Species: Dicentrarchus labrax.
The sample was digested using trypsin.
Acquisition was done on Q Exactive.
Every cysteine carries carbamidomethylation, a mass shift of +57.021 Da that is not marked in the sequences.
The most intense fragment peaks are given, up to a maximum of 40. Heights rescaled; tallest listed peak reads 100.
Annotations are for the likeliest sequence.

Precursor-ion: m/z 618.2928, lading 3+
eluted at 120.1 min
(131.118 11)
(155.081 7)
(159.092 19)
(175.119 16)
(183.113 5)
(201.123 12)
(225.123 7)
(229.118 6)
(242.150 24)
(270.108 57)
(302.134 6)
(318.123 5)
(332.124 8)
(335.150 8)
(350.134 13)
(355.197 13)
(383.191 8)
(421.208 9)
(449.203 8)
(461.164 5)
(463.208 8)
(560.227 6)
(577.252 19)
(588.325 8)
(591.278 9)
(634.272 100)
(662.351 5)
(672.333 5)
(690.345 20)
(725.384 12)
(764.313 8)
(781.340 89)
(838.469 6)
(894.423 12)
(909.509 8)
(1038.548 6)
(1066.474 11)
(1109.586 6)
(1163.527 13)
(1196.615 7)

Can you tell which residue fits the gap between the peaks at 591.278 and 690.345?
A difference of 99.067 is observed; it matches valine (V), residue mass 99.068.

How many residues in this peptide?
Length: 16 residues.

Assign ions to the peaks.
internal PG (155.081); y1 (175.119); internal DI-CO (201.123); b2-NH3 (225.123); internal DI (229.118); b2 (242.150); internal PGD (270.108); internal SDV (302.134); y2-NH3 (318.123); internal FSD-H2O (332.124); y2 (335.150); internal FSD (350.134); internal PGDI (383.191); internal FSDV (449.203); y3 (463.208); y4-NH3 (560.227); y4 (577.252); b5 (591.278); y5 (634.272); a6 (662.351); b6-H2O (672.333); b6 (690.345); y6-NH3 (764.313); y6 (781.340); y7 (894.423); y9 (1066.474); y10 (1163.527)

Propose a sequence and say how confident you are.
1. LQFSDVPGDIFGNQCR (confidence 99%)

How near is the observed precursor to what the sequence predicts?
Theoretical m/z = 618.2931, thus error = -0.4 ppm.